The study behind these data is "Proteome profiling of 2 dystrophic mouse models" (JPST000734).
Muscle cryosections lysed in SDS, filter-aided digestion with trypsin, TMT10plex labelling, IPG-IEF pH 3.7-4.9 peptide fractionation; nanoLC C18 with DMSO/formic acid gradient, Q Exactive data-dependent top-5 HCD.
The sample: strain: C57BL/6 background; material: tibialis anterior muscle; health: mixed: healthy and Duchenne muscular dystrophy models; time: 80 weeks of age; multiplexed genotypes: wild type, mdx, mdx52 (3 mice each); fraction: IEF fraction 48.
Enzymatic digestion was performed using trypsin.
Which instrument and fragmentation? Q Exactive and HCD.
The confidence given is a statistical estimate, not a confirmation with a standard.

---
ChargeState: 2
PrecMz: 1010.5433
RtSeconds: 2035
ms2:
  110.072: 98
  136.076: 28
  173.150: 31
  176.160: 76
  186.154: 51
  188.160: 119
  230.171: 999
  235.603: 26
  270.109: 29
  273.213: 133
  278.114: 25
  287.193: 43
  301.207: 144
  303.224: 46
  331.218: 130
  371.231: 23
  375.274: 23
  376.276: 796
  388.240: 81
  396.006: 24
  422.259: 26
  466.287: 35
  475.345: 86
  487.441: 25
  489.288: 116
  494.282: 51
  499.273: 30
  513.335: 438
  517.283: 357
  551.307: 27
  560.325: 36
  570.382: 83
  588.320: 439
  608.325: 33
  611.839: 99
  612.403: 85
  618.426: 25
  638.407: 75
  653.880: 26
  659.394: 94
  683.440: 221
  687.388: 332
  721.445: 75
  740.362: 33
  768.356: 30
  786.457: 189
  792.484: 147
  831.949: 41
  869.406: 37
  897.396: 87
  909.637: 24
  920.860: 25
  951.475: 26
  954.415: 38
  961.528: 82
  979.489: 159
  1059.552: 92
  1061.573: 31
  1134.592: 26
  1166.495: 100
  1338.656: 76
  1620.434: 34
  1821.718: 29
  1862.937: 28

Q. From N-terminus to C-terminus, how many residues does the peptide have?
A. The peptide is 15 residues long.

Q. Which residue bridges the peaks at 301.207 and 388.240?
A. With a residue mass of 87.032, serine (S) matches the gap of 87.033.

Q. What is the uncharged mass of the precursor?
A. 2019.072 Da, calculated as (m/z − 1.00728) × 2.

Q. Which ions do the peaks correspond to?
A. 376.28 y1, 513.34 y2, 612.40 y3, 683.44 y4, 961.53 y6, 301.21 b1, 388.24 b2, 517.28 b3, 588.32 b4, 687.39 b5, 786.46 b6, 1059.55 b9, 499.27 b3-18, 273.21 a1, 489.29 a3, 560.33 a4, 659.39 a5, 371.23 int AVVT, 110.07 H immonium, 136.08 Y immonium, 230.17 tag ion

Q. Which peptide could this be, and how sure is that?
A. {"[+229.1629]-ASEAVVTGDYDAVHK[+229.1629]": "confident"}

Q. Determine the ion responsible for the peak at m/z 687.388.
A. Identity of m/z 687.388: b5 - the first 5 residues (ASEAV), charge 1+.